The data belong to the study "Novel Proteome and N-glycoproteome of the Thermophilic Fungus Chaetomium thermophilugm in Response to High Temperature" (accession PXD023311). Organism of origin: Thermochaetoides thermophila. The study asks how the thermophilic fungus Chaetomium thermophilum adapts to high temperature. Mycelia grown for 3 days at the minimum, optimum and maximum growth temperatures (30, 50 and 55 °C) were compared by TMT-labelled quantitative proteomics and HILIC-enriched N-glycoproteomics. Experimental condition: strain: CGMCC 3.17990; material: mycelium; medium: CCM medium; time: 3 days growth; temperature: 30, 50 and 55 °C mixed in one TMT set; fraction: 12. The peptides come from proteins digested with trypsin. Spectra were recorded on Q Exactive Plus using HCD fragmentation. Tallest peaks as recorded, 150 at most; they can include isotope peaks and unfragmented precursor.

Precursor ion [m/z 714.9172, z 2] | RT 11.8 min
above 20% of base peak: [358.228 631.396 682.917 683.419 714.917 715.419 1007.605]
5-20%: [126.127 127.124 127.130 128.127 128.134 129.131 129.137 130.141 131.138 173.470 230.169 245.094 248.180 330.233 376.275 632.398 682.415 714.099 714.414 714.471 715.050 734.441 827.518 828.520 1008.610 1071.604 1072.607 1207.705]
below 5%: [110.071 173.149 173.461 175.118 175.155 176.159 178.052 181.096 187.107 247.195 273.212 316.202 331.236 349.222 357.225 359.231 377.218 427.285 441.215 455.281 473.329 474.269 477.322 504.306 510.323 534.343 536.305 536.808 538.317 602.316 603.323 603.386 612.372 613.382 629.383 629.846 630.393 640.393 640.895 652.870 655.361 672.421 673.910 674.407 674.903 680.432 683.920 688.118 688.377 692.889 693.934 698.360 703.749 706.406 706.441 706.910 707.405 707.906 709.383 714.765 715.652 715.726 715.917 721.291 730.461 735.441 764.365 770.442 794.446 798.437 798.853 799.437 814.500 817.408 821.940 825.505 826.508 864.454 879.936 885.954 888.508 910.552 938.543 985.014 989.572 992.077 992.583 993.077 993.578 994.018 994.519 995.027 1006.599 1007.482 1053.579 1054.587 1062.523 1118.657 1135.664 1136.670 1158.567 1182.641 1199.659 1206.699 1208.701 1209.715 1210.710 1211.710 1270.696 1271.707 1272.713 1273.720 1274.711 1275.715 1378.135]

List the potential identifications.
[TMT6plex]-QPM[Oxidation]PVPGTK[TMT6plex] (0.99)

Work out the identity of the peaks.
p-CH4SO^2 = 682.917, p^2 = 714.917, p-CH4SO^2 isotope = 683.419, p^2 isotope = 715.419, b1 = 358.228, y4 = 631.396, y8-CH4SO = 1007.605, y6 = 827.518, cleaved tag = 230.169, y8 = 1071.604, y8-CH4SO isotope = 1008.610, a1 = 330.233, reporter = 128.127, y4 isotope = 632.398, reporter = 128.134, reporter = 127.130, reporter = 129.131, reporter = 126.127, reporter = 129.137, y8 isotope = 1072.607, reporter = 127.124, reporter = 131.138, y6 isotope = 828.520, b5-CH4SO = 734.441, reporter = 130.141, y1 = 376.275, y8^2 = 536.305, b5 = 798.437, b3 = 602.316, b3-CH4SO = 538.317, b1 isotope = 359.231, int PM[Oxidation]PV = 441.215, p^2 2nd isotope = 715.917, y2 = 477.322, p-NH3^2 2nd isotope = 707.405, b5-CH4SO isotope = 735.441, p-CH4SO^2 2nd isotope = 683.920, y8^2 isotope = 536.808, y8-CH4SO^2 = 504.306, a5 = 770.442, p-NH3^2 isotope = 706.910, b5 isotope = 799.437, p-NH3^2 3rd isotope = 707.906, y7-CH4SO = 910.552, p-NH3^2 = 706.406, y4^2 = 316.202, b2 = 455.281, y3 = 534.343, y5 = 730.461, a1 isotope = 331.236, y5-NH3^2 = 357.225, y8-NH3 = 1054.587, y4-H2O = 613.382, b7-CH4SO = 888.508, a2 = 427.285, b3 isotope = 603.323

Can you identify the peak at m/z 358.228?
m/z 358.228 is due to b1, that is, the first residue (Q), charge 1+.

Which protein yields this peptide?
Uncharacterized protein (CTHT_0058120, G0SCR1, Chaetomium thermophilum), residues 447 to 455.